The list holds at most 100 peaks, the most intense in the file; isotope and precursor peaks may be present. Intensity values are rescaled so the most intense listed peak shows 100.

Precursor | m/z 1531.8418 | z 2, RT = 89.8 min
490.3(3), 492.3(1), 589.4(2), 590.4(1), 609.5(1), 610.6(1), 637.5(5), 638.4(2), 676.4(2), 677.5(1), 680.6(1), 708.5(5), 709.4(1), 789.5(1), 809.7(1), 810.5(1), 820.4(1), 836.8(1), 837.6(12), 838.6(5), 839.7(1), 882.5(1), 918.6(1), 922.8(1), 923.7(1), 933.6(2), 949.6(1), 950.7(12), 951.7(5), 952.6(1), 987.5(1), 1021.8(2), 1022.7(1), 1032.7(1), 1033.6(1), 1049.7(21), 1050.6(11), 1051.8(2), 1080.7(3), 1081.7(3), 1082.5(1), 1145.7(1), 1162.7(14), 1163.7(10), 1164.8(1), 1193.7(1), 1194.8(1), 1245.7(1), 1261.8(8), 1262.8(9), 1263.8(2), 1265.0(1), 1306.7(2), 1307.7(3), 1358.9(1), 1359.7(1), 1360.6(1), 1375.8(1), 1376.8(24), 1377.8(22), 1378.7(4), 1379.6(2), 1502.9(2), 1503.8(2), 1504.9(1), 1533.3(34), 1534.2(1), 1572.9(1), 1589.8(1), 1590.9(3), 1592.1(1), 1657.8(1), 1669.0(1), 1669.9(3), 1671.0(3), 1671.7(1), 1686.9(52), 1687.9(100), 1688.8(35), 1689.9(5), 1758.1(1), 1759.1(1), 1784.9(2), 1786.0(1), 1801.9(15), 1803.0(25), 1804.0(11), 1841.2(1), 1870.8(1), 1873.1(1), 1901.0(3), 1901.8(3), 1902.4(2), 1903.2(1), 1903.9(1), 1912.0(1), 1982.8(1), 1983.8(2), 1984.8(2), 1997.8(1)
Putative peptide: (itraq8)-ANFAELVLVDPSPVLIYQISPSETR, 99%
Modifications: an iTRAQ 8-plex tag on the N-terminus
Theoretical neutral mass: 3061.6643 Da
Explained intensity: 47%
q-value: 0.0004
Protein: Squalene monooxygenase (Sqle, P52020)
Order not shown by the fragments: A1-N2, P11-S12, P13-I16, Y17-I19, S20-R25
Fragment assignments:
ion	m/z
y15	1686.9
b10	1376.8
b10 isotope	1377.8
b7	1049.7
y16	1801.9
b8	1162.7
b5	837.6
b6	950.7
b7 isotope	1050.6
b8 isotope	1163.7
b9	1261.8
b4	708.5
b5 isotope	838.6
b6 isotope	951.7
b3	637.5
y9	1080.7
y17 isotope	1901.8
y15-NH3	1669.9
y17	1901.0
y15-NH3 isotope	1671.0
b2	490.3
y6	676.4
y16-NH3	1784.9
y13 isotope	1503.8
y13	1502.9
b3 isotope	638.4
y16-NH3 isotope	1786.0
b4 isotope	709.4
y6 isotope	677.5

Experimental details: Derived from Rattus rattus. The sample: material: INS-1E insulinoma cells; strain: INS-1E. Peptides were generated by digestion with trypsin. Run on LTQ Orbitrap Velos, fragmented with CID. Low-resolution MS/MS; allow 0.5 m/z on fragment masses.